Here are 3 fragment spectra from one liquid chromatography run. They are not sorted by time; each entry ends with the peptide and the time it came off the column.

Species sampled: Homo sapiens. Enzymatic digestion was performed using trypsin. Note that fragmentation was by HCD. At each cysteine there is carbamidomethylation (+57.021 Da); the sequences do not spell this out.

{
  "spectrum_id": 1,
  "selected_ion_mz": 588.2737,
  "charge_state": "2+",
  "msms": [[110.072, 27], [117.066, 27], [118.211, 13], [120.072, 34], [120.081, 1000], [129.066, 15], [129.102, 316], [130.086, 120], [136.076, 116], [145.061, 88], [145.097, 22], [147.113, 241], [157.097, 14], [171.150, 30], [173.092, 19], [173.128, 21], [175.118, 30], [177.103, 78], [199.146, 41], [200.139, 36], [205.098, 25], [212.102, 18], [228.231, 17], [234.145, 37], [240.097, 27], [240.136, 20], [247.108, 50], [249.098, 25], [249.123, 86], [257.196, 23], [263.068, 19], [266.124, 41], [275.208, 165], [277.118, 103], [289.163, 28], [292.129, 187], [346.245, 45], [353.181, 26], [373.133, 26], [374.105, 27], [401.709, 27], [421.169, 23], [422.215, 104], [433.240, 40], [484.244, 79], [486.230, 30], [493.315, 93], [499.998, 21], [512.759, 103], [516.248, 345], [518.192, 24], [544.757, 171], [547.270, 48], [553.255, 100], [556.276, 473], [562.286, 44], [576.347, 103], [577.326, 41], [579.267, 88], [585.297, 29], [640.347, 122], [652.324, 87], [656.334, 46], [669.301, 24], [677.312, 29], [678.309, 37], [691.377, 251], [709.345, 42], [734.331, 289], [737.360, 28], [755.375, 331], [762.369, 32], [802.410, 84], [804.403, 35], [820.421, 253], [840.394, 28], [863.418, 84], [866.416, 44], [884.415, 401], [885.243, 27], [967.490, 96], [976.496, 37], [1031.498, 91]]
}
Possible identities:
#1 SGFEDM(ox)FAKK, probability 0.99
Peak annotations: {"a2": 117.066, "immonium F": 120.081, "y1-H2O": 129.102, "y1-NH3": 130.086, "b2": 145.061, "y1": 147.113, "int. GF-CO": 177.103, "int. AK": 200.139, "int. GF": 205.098, "int. FE-CO": 249.123, "y2-H2O": 257.196, "int. DM(ox)": 263.068, "y2": 275.208, "int. FE": 277.118, "b3": 292.129, "y3": 346.245, "b4": 421.169, "y8-CH4SO++": 484.244, "y4": 493.315, "y9-CH4SO++": 512.759, "y8++": 516.248, "b5-H2O": 518.192, "y9++": 544.757, "precursor-CH4SO++": 556.276, "y5-CH4SO": 576.347, "precursor-H2O++": 579.267, "y5": 640.347, "y6-CH4SO": 691.377, "y6-H2O": 737.360, "y6": 755.375, "y7-CH4SO": 820.421, "y7-H2O": 866.416, "y7": 884.415, "y8-CH4SO": 967.490}
tR = 33.2 min

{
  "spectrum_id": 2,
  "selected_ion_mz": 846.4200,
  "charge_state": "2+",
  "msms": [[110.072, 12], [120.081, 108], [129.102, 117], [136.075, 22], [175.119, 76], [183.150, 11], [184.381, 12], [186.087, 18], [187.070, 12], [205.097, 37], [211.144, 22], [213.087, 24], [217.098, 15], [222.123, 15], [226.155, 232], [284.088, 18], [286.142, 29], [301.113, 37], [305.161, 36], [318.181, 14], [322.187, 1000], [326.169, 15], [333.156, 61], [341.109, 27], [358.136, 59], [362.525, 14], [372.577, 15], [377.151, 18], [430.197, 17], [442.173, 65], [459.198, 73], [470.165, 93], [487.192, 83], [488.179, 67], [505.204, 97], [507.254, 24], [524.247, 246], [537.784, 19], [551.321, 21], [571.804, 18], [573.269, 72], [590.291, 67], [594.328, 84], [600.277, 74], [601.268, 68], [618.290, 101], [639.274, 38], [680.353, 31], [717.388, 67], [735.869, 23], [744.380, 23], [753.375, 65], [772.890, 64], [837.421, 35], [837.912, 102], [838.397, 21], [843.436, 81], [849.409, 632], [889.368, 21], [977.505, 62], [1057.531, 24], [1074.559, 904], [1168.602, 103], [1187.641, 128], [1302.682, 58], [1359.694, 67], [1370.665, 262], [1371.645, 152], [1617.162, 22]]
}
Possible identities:
#1 FGQGDLPKPIN(deam)SDFR, probability 0.99
Peak annotations: {"immonium F": 120.081, "y1": 175.119, "int. LP-CO": 183.150, "int. GQ": 186.087, "b2": 205.097, "int. LP": 211.144, "int. PK": 226.155, "int. GDL": 286.142, "int. QGD": 301.113, "a3": 305.161, "y2": 322.187, "int. DLP": 326.169, "b3": 333.156, "int. GQGD": 358.136, "b5-H2O": 487.192, "b5-NH3": 488.179, "b5": 505.204, "y4": 524.247, "y9++": 537.784, "int. PKPIN(deam)": 551.321, "a6": 590.291, "y10++": 594.328, "b6-H2O": 600.277, "b6-NH3": 601.268, "b6": 618.290, "y5": 639.274, "y12++": 680.353, "y13-NH3++": 735.869, "y13++": 744.380, "y14++": 772.890, "precursor-H2O++": 837.421, "precursor-NH3++": 837.912, "b8": 843.436, "y7": 849.409, "y8": 977.505, "y9-NH3": 1057.531, "y9": 1074.559, "b11": 1168.602, "y10": 1187.641, "y11": 1302.682, "y12": 1359.694, "b13": 1370.665}
tR = 42.4 min

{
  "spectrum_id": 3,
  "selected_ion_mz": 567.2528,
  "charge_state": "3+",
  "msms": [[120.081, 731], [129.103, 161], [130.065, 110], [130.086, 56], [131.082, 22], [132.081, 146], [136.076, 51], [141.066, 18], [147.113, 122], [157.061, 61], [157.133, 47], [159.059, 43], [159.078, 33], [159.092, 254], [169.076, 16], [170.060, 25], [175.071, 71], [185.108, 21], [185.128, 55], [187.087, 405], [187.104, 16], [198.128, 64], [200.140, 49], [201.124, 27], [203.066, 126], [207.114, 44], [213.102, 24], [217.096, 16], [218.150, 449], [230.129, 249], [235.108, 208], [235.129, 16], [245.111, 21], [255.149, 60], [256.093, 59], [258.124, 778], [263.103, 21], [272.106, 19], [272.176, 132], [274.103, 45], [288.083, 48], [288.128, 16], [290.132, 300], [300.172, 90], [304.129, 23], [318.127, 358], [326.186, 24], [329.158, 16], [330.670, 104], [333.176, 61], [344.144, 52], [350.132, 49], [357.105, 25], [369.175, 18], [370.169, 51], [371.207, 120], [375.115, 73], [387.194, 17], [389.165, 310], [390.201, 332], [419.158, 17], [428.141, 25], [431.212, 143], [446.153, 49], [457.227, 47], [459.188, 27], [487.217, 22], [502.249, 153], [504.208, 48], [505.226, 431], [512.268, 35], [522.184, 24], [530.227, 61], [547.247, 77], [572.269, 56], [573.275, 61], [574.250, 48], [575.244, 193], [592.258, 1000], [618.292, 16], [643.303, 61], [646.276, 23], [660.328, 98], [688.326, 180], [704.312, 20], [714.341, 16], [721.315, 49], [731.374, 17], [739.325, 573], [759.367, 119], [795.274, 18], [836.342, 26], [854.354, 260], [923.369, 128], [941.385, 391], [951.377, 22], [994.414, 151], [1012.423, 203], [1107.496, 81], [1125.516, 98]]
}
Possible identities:
#1 AWMWLASDFSDGDAK, probability 0.99
Peak annotations: {"immonium F": 120.081, "y1-H2O": 129.103, "y1-NH3": 130.086, "int. AS-CO": 131.082, "int. AS-H2O": 141.066, "y1": 147.113, "int. LA-CO": 157.133, "int. AS": 159.078, "immonium W": 159.092, "int. SD-CO": 175.071, "int. LA": 185.128, "y4-NH3++": 187.087, "y2-H2O": 200.140, "y2-NH3": 201.124, "int. SD": 203.066, "int. FS-CO": 207.114, "int. FS-H2O": 217.096, "y2": 218.150, "a2": 230.129, "int. FS": 235.108, "int. ASD-H2O": 256.093, "b2": 258.124, "int. DF": 263.103, "int. WL-CO": 272.176, "int. ASD": 274.103, "int. DGD": 288.083, "int. WM-CO": 290.132, "int. WL": 300.172, "int. WM": 318.127, "y3": 333.176, "int. SDF": 350.132, "y7++": 370.169, "int. WLA": 371.207, "int. SDGD": 375.115, "b3": 389.165, "y4": 390.201, "int. MWL": 431.212, "y5-H2O": 487.217, "int. MWLA": 502.249, "int. WMW": 504.208, "y5": 505.226, "a4": 547.247, "y6-H2O": 574.250, "b4": 575.244, "y6": 592.258, "b5": 688.326, "y7-H2O": 721.315, "a6": 731.374, "y7": 739.325, "b6": 759.367, "y8-H2O": 836.342, "y8": 854.354, "y9-H2O": 923.369, "y9": 941.385, "y10-H2O": 994.414, "y10": 1012.423, "y11-H2O": 1107.496, "y11": 1125.516}
tR = 58.1 min